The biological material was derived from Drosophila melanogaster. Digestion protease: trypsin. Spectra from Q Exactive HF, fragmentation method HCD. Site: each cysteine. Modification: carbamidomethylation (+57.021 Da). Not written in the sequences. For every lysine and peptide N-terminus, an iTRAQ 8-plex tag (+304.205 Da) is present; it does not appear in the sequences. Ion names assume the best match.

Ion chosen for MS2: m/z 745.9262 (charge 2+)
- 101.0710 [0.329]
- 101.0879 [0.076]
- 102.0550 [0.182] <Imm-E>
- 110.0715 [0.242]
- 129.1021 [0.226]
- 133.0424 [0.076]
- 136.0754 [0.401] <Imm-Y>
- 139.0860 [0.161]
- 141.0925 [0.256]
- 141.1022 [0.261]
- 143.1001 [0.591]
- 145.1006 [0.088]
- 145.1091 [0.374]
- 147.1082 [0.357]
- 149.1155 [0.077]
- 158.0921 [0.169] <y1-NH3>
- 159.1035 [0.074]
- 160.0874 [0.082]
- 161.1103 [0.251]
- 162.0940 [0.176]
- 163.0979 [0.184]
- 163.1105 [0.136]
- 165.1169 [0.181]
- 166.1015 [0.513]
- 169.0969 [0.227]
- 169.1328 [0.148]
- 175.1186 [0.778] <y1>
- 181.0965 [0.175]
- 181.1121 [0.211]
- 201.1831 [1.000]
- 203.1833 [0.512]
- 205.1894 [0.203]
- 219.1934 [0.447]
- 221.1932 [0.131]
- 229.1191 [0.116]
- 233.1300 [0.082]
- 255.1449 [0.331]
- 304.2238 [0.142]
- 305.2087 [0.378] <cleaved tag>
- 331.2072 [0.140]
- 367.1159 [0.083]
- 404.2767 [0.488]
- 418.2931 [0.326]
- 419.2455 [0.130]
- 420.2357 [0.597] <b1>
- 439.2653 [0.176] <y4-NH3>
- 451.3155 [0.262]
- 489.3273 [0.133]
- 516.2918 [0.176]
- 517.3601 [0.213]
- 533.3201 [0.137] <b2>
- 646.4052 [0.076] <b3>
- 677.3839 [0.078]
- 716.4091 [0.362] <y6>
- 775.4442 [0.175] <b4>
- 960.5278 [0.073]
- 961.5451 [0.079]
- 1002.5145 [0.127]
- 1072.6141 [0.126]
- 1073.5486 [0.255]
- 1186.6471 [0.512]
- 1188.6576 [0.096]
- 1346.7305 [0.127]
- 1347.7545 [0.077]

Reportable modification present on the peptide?
No, none to report.

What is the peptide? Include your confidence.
{"DLLEPYPALR": "99%"}

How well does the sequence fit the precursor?
Calculated m/z: 745.9296; error: -4.6 ppm.

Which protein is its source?
Glutathione S-transferase S1 (GstS1, P41043), residues 216 to 225.

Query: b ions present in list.
b1, b2, b3 and b4.

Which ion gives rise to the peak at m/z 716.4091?
Identity of m/z 716.4091: y6 - the last 6 residues (PYPALR), charge 1+.